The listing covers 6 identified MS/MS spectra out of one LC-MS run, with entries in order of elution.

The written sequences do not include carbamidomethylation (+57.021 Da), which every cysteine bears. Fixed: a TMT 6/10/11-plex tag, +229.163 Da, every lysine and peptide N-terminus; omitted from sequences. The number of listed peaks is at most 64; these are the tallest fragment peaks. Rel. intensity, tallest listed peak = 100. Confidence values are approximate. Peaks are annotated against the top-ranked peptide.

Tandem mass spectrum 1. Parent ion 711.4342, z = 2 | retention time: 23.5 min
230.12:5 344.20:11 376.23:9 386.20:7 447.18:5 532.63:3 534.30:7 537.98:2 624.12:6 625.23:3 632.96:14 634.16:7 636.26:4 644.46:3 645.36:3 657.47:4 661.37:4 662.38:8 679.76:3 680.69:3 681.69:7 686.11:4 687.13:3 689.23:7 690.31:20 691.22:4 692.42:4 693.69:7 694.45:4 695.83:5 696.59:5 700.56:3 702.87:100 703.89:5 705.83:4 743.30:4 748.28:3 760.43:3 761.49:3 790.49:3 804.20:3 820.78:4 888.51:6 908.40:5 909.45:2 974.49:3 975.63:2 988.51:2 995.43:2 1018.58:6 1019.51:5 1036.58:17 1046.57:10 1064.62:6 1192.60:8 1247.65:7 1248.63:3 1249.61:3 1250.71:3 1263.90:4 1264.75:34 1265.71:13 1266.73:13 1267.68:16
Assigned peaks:
y1 +K 376.23
y2 +A 447.18
y3 +S 534.30
y4 +Q 662.38
y7 +QFV 1036.58
b1 +R 386.20
b3 +QF 661.37
b4 +V 760.43
b5 +Q 888.51
b7 +SA 1046.57
y4-NH3 645.36
prec-H2O²⁺ 702.87
What it could be:
* RQFVQSAK, near certain
Modifications: only the fixed ones; Precursor error: -1.3 ppm; Bond coverage: 6 of 7; Source protein: Talin-1 (TLN1, Q9Y490); Species: Homo sapiens; Measured neutral mass: 1420.854 Da

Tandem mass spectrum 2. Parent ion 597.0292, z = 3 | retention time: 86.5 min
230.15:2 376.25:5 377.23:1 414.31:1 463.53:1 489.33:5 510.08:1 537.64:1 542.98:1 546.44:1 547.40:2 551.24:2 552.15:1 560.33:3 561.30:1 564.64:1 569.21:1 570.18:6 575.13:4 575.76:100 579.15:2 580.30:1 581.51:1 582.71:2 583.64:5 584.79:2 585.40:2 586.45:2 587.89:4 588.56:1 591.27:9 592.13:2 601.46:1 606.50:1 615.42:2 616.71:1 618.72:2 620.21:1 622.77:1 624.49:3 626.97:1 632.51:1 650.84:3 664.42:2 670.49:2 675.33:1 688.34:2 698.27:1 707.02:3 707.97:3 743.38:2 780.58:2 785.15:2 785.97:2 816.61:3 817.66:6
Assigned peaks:
y1 +K 376.25
y2 +L 489.33
y3 +A 560.33
b8²⁺ 615.42
b9²⁺ +A 650.84
prec-H2O³⁺ 591.27
y1 13C 377.23
y3 13C 561.30
What it could be:
* LRLEVNM[Oxidation]QALK, very likely
Modifications: oxidation on M7; Precursor error: -2.2 ppm; Bond coverage: 3 of 10; Source protein: Myosin-11 (MYH11, P35749); Species: Homo sapiens; Measured neutral mass: 1788.066 Da

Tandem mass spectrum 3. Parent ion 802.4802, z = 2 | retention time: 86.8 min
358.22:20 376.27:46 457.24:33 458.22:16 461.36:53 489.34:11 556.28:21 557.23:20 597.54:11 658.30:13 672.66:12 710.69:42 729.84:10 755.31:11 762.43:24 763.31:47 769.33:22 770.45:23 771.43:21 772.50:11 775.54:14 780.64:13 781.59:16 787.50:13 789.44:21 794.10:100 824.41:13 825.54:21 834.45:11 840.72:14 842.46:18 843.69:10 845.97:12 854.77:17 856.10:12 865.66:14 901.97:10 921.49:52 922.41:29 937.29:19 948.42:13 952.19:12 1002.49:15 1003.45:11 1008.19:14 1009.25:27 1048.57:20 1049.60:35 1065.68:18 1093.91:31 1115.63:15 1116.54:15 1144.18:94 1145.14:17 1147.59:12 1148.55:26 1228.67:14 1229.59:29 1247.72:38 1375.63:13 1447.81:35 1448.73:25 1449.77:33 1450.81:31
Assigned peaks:
y1 +K 376.27
y2 +I 489.34
y4 +CL 762.43
y7 +TNA 1048.57
y8 +V 1147.59
b1 +Q 358.22
b2 +V 457.24
b3 +V 556.28
b6 +TNA 842.46
b7 +C 1002.49
b8 +L 1115.63
b9 +I 1228.67
b6-H2O 824.41
b7 13C 1003.45
What it could be:
* QVVTNACLIK, near certain
Modifications: only the fixed ones; Precursor error: -4.6 ppm; Bond coverage: 7 of 9; Source protein: Protein arginine N-methyltransferase 8 (PRMT8, Q9NR22); Species: Homo sapiens; Measured neutral mass: 1602.946 Da

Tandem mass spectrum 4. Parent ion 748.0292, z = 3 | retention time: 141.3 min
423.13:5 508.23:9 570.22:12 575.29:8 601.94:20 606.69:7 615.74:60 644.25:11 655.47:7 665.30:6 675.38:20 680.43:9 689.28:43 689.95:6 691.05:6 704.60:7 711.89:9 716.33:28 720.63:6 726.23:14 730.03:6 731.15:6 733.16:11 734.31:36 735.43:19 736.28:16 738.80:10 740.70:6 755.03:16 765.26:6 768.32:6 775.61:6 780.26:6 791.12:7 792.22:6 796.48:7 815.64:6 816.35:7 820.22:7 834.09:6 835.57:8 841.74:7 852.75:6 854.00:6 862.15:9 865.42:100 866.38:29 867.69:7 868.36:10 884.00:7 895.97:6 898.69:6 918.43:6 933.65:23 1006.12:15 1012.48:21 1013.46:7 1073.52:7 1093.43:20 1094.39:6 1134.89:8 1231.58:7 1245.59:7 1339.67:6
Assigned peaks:
y4 508.23
y6 +FI 768.32
y7 +P 865.42
y8 +F 1012.48
y9²⁺ +H 575.29
y10²⁺ +C 655.47
y12²⁺ +AA 726.23
y13²⁺ +G 755.03
y17²⁺ 933.65
b5 734.31
b9 1093.43
b10²⁺ +H 615.74
b11²⁺ +F 689.28
b14²⁺ +PFI 868.36
b16²⁺ +FE 1006.12
b5-H2O 716.33
b11-H2O²⁺ 680.43
b5 13C 735.43
y7 13C 866.38
y8 13C 1013.46
b9 13C 1094.39
What it could be:
* FGNADGAACHFPFIFEGR, near certain
Modifications: only the fixed ones; Precursor error: +1.3 ppm; Bond coverage: 10 of 17; Source protein: Matrix metalloproteinase-9 (MMP9, P14780); Species: Homo sapiens; Measured neutral mass: 2241.066 Da

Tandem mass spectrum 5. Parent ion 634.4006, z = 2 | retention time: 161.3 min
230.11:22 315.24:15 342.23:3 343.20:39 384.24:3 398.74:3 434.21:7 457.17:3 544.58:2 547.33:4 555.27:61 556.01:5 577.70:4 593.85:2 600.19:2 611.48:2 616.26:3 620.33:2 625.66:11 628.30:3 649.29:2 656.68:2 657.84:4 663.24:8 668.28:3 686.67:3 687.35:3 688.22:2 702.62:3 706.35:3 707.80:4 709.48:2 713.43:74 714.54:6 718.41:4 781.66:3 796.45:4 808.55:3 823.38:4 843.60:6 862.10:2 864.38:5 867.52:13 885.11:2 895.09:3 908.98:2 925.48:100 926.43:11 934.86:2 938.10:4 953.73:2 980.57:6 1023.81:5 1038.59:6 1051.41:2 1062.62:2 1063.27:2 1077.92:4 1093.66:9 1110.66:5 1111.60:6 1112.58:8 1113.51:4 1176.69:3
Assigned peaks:
y6 713.43
y8 +PD 925.48
b1 +L 343.20
b3 +PD 555.27
b5 +LQ 796.45
b6 +A 867.52
b7 +I 980.57
b8 +L 1093.66
y3-NH3 384.24
a1 315.24
prec-H2O²⁺ 625.66
y6 13C 714.54
y8 13C 926.43
What it could be:
* LPDLQAILR, near certain
Modifications: only the fixed ones; Precursor error: +0.3 ppm; Bond coverage: 6 of 8; Source protein: NCK-interacting protein with SH3 domain (NCKIPSD, Q9NZQ3); Species: Homo sapiens; Measured neutral mass: 1266.787 Da

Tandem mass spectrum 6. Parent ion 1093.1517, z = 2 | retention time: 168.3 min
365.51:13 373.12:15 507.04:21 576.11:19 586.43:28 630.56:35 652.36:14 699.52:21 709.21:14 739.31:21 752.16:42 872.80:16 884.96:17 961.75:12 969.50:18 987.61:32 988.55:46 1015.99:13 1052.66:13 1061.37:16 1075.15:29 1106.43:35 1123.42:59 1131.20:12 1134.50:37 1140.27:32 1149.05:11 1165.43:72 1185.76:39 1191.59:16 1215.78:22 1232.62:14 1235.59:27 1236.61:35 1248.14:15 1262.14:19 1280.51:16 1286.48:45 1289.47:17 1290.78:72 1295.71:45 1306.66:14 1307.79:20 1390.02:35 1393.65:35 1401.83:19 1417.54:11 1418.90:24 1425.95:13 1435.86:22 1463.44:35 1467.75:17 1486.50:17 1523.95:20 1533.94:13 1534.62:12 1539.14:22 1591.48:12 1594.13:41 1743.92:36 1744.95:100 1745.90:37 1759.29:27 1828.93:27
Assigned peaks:
y7 987.61
y8 +F 1134.50
y9 +T 1235.59
y10 +A 1306.66
y14 1743.92
b4 652.36
b10 1295.71
y7-H2O 969.50
What it could be:
* LVPLVQATFPENAVTK, near certain
Modifications: only the fixed ones; Precursor error: -1.6 ppm; Bond coverage: 7 of 15; Source protein: Ankyrin-1 (ANK1, P16157); Species: Homo sapiens; Measured neutral mass: 2184.289 Da

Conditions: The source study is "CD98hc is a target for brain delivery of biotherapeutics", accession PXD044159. The sample was taken from Homo sapiens. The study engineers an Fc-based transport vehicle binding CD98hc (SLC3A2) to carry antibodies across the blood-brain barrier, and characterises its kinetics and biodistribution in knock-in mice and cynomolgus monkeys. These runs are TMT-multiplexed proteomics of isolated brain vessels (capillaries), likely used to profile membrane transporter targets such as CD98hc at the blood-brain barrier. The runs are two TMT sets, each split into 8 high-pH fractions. The enzyme used for digestion was trypsin. Fragment spectra were generated by CID and measured on Orbitrap Fusion. Expect fragment mass errors of up to 0.5 m/z.